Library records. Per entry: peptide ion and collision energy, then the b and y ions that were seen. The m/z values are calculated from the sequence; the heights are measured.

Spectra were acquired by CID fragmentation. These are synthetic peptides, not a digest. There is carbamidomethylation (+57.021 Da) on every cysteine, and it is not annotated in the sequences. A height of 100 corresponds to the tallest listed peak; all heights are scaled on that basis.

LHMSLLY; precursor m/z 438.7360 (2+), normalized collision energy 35
182.081	51	y1
251.150	1	b2
295.165	7	y2
348.199	6	b6++
382.191	4	b3
408.249	2	y3
582.307	8	b5
626.322	1	y5
695.391	100	b6

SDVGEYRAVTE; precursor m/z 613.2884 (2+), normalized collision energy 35
203.066	1	b2
249.108	40	y2
302.135	5	b3
348.177	2	y3
359.156	2	b4
419.214	2	y4
488.199	11	b5
489.238	8	b9++
512.259	25	y9++
539.762	31	b10++
569.772	2	y10++
575.315	7	y5
651.262	4	b6
738.378	20	y6
807.363	7	b7
867.421	4	y7
878.400	7	b8
924.442	25	y8
977.469	100	b9
1023.511	3	y9
1078.516	14	b10

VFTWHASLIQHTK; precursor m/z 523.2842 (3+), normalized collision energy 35
247.144	6	b2
248.160	2	y2
348.192	1	b3
449.261	2	y8++
513.278	4	y4
517.791	36	y9++
610.830	8	y10++
626.362	3	y5
661.354	100	y11++
711.370	1	b12++
734.888	17	y12++
739.446	1	y6
826.478	1	y7

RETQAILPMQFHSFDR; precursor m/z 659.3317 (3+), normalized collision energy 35
286.151	2	b2
293.651	2	b5++
331.156	4	y5++
350.193	5	b6++
387.199	2	b3
404.690	4	y6++
406.735	7	b7++
437.214	6	y3
455.261	6	b8++
468.720	3	y7++
515.257	5	b4
520.781	2	b9++
524.246	20	y4
534.240	2	y8++
582.766	100	y9++
584.811	5	b10++
586.294	25	b5
639.308	15	y10++
695.850	2	y11++
699.378	48	b6
726.874	9	b12++
731.369	2	y12++
770.390	6	b13++
795.398	2	y13++
808.374	25	y6
812.462	98	b7
843.925	2	b14++
845.922	5	y14++
901.438	34	b15++
910.443	2	y15++
936.432	16	y7
1040.556	5	b9
1067.473	6	y8
1164.526	40	y9
1168.614	6	b10
1277.609	4	y10
1315.683	6	b11

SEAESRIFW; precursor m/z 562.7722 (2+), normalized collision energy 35
205.097	33	y1
217.082	19	b2
288.119	7	b3
352.166	51	y2
387.193	1	b7++
417.162	8	b4
454.735	8	y7++
460.727	10	b8++
465.250	7	y3
504.194	2	b5
519.256	1	y8++
621.351	6	y4
660.295	13	b6
708.383	23	y5
773.379	64	b7
837.425	16	y6
908.462	50	y7
920.447	100	b8

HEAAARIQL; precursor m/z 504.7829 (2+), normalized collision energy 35
267.109	41	b2
338.146	5	b3
409.183	5	b4
439.236	28	b8++
480.220	2	b5
529.346	3	y4
600.383	9	y5
636.321	3	b6
671.420	22	y6
742.457	100	y7
749.405	3	b7
871.500	32	y8

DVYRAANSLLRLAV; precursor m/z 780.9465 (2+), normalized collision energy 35
458.309	3	y4
534.267	4	b4
571.393	3	y5
592.367	2	y11++
605.304	1	b5
630.346	13	b11++
673.899	13	y12++
676.341	3	b6
684.477	2	y6
686.888	4	b12++
722.407	15	b13++
723.433	100	y13++
771.509	4	y7
790.384	3	b7
877.416	4	b8
885.552	5	y8
956.589	9	y9
990.500	9	b9
1027.626	16	y10
1103.584	5	b10

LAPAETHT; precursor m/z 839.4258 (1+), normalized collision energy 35
257.124	3	y2
358.172	6	y3
482.261	1	b5
487.215	3	y4
558.252	1	y5
583.309	5	b6
655.305	100	y6
720.367	37	b7
726.342	4	y7

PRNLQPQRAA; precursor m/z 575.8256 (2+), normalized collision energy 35
254.161	24	b2
317.193	6	y3
353.703	12	b6++
368.204	8	b3
481.288	57	b4
495.783	94	b8++
527.299	25	y9++
531.302	100	b9++
542.305	55	y5
609.347	80	b5
670.363	12	y6
706.399	2	b6
783.447	20	y7
834.458	12	b7
897.490	33	y8

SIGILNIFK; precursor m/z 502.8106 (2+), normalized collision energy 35
201.123	23	b2
258.145	7	b3
294.181	6	y2
371.229	15	b4
402.753	2	y7++
407.265	2	y3
459.295	2	y8++
484.313	7	b5
521.308	11	y4
634.392	43	y5
711.440	3	b7
747.476	4	y6
804.498	100	y7
858.508	2	b8

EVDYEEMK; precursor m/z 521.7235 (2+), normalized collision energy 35
229.118	5	b2
278.153	28	y2
344.145	3	b3
350.155	1	y5++
407.196	65	y3
457.202	6	y7++
507.209	6	b4
536.238	100	y4
636.251	17	b5
699.302	21	y5
765.294	32	b6
814.329	42	y6
896.334	5	b7
913.397	3	y7